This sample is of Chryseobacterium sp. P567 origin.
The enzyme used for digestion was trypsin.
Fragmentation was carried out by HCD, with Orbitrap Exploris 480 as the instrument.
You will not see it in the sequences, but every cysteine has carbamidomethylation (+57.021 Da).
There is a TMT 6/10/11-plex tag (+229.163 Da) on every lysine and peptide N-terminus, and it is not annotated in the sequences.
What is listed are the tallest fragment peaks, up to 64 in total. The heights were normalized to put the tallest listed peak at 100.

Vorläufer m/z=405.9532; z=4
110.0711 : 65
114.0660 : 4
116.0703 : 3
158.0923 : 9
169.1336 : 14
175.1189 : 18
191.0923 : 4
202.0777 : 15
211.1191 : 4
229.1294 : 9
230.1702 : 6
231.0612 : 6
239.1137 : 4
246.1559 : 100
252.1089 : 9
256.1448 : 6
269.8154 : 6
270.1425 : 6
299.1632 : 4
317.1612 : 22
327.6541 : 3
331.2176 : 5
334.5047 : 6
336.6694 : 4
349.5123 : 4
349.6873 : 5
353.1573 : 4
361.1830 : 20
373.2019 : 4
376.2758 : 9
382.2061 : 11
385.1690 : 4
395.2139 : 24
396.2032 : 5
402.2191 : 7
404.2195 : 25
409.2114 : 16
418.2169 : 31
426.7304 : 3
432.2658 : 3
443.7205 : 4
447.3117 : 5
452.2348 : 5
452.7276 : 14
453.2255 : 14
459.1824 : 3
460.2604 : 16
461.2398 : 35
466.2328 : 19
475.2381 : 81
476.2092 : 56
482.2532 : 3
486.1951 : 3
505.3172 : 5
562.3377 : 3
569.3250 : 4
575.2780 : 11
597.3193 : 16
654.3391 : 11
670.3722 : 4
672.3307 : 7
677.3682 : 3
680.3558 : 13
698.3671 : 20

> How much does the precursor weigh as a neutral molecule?
The calculation (m/z − 1.00728) × 4 returns 1619.784 Da.

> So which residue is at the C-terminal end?
Residue: arginine (R).

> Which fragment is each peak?
y1 +R (175.1189); y2 +A (246.1559); y3 +D (361.1830); y4 +D (476.2092); y5 +V (575.2780); y6 +P (672.3307); y6²⁺ (336.6694); b1 +T (331.2176); b2 +E (460.2604); b3 +H (597.3193); b3²⁺ (299.1632); b4 +T (698.3671); b4²⁺ (349.6873); b5²⁺ +H (418.2169); b6²⁺ +N (475.2381); b6³⁺ (317.1612); b7³⁺ +P (349.5123); y1-NH3 (158.0923); y2-NH3 (229.1294); y4-NH3 (459.1824); b4-H2O (680.3558); b5-H2O²⁺ (409.2114); b6-H2O²⁺ (466.2328); a2 (432.2658); a3 (569.3250); a4 (670.3722); int. HT-CO (211.1191); int. DD (231.0612); int. HT (239.1137); int. HN (252.1089); int. THN (353.1573); immonium H (110.0711); tag ion (230.1702)

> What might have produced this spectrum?
TEHTHNPVDDAR - almost certain, 99%

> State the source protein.
Exonuclease (AOB46_20425, A0A0N0IU74, Chryseobacterium indologenes), residues 142 to 153.

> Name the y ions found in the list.
y1, y2, y3, y4, y5 and y6.

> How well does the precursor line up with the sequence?
Compared with the calculated m/z (405.9536), the error amounts to -1.1 ppm.